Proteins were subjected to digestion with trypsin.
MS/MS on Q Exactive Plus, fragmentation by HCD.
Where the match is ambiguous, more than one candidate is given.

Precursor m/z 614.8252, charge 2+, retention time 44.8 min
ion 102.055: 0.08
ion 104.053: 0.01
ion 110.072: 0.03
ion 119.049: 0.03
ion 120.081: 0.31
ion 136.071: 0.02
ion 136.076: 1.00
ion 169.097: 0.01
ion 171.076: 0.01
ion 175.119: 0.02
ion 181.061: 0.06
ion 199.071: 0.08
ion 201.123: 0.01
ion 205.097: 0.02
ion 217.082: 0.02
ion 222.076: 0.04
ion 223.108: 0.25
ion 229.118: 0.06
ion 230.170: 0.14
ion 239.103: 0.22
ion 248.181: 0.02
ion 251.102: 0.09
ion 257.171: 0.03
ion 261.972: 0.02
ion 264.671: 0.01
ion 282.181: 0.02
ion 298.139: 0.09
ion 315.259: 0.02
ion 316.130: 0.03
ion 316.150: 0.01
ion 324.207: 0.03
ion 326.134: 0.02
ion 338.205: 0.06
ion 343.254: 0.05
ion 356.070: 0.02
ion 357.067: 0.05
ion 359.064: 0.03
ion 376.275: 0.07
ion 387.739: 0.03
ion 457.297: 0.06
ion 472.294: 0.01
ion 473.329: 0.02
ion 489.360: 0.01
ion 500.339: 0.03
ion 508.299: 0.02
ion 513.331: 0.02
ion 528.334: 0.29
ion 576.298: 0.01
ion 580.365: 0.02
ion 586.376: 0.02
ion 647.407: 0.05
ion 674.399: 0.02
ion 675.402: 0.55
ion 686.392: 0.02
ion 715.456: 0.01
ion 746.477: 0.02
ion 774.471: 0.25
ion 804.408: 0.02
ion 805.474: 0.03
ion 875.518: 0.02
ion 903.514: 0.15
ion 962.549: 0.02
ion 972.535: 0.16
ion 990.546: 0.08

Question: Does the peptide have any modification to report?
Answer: Yes, it is modified: a TMT 6/10/11-plex tag on the N-terminus.

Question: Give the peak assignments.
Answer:
m/z 136.076: imm. Y
m/z 675.402: b4
m/z 120.081: imm. F
m/z 528.334: b3
m/z 774.471: b5
m/z 223.108: int. SY-CO
m/z 239.103: y2
m/z 972.535: b7-H2O
m/z 903.514: b6
m/z 230.170: tag ion
m/z 251.102: int. SY
m/z 298.139: int. VES-H2O
m/z 102.055: imm. E
m/z 199.071: int. ES-H2O
m/z 990.546: b7
m/z 229.118: int. VE
m/z 457.297: b2
m/z 343.254: b1
m/z 647.407: a4
m/z 500.339: a3
m/z 746.477: a5
m/z 326.134: y3
m/z 217.082: int. ES
m/z 315.259: a1
m/z 875.518: a6
m/z 962.549: a7
m/z 201.123: int. VE-CO
m/z 316.150: int. VES

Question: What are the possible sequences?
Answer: [TMT6plex]-INAFVESYG
Confidence: 0.99

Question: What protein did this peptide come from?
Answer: Malate dehydrogenase (DQK91_21620, A0A6P1ZBZ7), residues 428 to 436.

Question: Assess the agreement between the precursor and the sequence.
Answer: Compared with the calculated m/z (614.8242), the error amounts to +1.6 ppm.